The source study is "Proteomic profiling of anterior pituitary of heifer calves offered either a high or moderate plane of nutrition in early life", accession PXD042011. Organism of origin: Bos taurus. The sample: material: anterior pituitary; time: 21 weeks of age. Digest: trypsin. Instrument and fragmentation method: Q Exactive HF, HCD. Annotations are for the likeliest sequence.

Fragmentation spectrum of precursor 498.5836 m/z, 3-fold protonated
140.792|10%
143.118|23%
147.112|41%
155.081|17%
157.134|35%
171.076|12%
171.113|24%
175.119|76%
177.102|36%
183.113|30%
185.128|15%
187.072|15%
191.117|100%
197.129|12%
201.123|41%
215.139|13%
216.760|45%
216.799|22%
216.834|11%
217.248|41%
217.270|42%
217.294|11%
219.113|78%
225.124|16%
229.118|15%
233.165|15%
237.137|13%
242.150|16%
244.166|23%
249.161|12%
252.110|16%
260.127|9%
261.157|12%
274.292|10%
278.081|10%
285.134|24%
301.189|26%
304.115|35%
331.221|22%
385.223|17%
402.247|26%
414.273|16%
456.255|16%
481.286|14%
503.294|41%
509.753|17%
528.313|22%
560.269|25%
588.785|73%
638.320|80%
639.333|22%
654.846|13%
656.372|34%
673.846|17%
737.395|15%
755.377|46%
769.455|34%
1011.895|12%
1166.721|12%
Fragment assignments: y1 +R (175.12), y2 +R (331.22), y9(2+) (509.75), y10(2+) +T (560.27), y11(2+) +G (588.79), y12(2+) +V (638.32), y13(2+) +A (673.85), b2 +FA (219.11), a2 (191.12)
ID: FAVGTSGLGDEERR, high
Modifications: none
Molecular formula: C62H100N20O23
Theoretical neutral mass: 1492.7270 Da
Explained intensity: 31%
Bonds covered: 7 of 13
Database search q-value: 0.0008
Protein: Hexosyltransferase (B3GALT6, F1MVH6)
Taxon: Bos taurus
Stretches of unproven order: S6-E12